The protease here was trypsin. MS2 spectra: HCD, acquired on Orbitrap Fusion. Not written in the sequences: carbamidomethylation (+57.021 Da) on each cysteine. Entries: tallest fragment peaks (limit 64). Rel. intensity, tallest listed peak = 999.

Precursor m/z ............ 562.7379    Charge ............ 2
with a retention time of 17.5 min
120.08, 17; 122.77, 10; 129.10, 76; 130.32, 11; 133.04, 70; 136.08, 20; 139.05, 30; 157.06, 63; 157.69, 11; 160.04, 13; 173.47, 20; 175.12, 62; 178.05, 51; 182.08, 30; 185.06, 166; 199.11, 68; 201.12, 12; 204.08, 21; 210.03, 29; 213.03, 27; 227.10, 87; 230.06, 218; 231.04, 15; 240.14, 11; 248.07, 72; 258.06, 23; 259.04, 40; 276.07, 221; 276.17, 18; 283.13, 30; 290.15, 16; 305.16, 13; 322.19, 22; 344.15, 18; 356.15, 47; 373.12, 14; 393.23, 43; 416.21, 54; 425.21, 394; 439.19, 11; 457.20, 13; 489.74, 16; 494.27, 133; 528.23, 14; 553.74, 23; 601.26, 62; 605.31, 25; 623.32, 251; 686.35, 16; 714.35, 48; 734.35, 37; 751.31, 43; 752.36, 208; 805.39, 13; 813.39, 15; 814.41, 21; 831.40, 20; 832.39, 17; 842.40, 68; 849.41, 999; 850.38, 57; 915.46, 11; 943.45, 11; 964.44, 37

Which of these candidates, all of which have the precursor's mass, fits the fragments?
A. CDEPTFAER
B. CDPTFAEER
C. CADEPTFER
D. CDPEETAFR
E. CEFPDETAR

It's D: CDPEETAFR. Matches among the b and y ions: 6 for A, 7 for B, 2 for C, 11 for D and 2 for E.

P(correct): 99%
Assigned peaks: {"y1": 175.12, "y2": 322.19, "y3": 393.23, "y4": 494.27, "y5": 623.32, "y6": 752.36, "y7": 849.41, "y7++": 425.21, "y8": 964.44, "b2": 276.07, "b3": 373.12, "y2-NH3": 305.16, "y5-H2O": 605.31, "y6-H2O": 734.35, "y7-H2O": 831.40, "y7-NH3": 832.39, "y7-H2O++": 416.21, "b2-H2O": 258.06, "a1": 133.04, "a2": 248.07, "p-H2O++": 553.74, "int. PE-CO": 199.11, "int. PE": 227.10, "int. PEE": 356.15, "int. PEET": 457.20, "int. PEETA": 528.23, "imm F": 120.08}